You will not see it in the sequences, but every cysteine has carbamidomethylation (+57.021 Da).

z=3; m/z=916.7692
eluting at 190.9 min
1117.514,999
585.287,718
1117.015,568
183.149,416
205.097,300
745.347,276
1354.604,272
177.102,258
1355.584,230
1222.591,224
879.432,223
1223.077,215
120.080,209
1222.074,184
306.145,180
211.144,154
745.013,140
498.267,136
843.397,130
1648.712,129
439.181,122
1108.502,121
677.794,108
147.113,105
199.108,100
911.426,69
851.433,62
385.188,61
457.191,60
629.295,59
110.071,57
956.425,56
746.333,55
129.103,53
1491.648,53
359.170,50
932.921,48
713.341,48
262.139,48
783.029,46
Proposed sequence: GFTPIPGTIEMLHPWN[Deamidated]NEGAPPEDK - 85% or GFTPIPGTIEMLHPWNN[Deamidated]EGAPPEDK - 5%
The doubt is over which residue is modified.
Formula: C124H182N30O39S | Calculated mass: 2747.2901 Da | Precursor error: -1.6 ppm | Intensity explained: 75% | Cleavages seen: 11 of 24 | Source protein: Desmoglein-2 (DSG2, Q14126) | Protein positions: 643-667 | Organism: Homo sapiens | Residues whose order the peaks leave open: G1-F2, P4-I5, P6-I9, E10-L12, P14-N16, N17-E18, G19-A20, P21-E23
Peaks accounted for for the leading candidate:
110.071  imm. H
120.080  imm. F
129.103  y1-H2O+
147.113  y1+
177.102  a2+
183.149  int. PI-CO
199.108  int. TP
205.097  b2+
211.144  int. PI
262.139  y2+
306.145  b3+
385.188  b4-H2O+
439.181  int. PPED
498.267  b5-H2O+
585.287  y5+
629.295  int. PGTIEM
677.794  y12++
713.341  y7+
746.333  y13++
932.921  y16++
956.425  y9+
1108.502  y20-NH3++
1117.015  y20++
1117.514  y20++ isotope
1222.074  y22++
1354.604  y12+
1491.648  y13+

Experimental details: Species sampled: Homo sapiens. Conditions of this sample: method: Q Exactive, LC-MS/MS. The protease used was trypsin. These are HCD spectra.